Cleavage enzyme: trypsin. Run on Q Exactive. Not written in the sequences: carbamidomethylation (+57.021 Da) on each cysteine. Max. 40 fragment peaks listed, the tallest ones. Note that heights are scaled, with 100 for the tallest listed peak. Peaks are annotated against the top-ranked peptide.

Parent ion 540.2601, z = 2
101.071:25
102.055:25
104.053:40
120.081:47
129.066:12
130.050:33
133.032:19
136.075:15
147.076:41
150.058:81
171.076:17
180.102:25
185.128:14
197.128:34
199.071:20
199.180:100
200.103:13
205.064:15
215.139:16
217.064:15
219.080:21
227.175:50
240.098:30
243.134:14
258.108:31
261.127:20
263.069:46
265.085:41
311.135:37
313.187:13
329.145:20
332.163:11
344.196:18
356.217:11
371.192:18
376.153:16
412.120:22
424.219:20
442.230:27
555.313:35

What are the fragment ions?
y1 (150.06), y2 (265.09), y3 (412.12), b2 (227.18), b3 (356.22), b5 (555.31), a2 (199.18), int(EQA-H2O) (311.14), int(QAL) (313.19), int(EQA) (329.15), int(ALM(+15.99)) (332.16), int(LEQ) (371.19), int(LM(+15.99)D) (376.15), int(LEQA) (442.23), Imm-Q (101.07), Imm-E (102.06), Imm-M (104.05)

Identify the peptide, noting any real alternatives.
ILEQALM(+15.99)DM
Reliability: almost certain

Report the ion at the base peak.
At m/z 199.180 the ion is a2, which denotes the first 2 residues (IL), charge 1+, minus CO.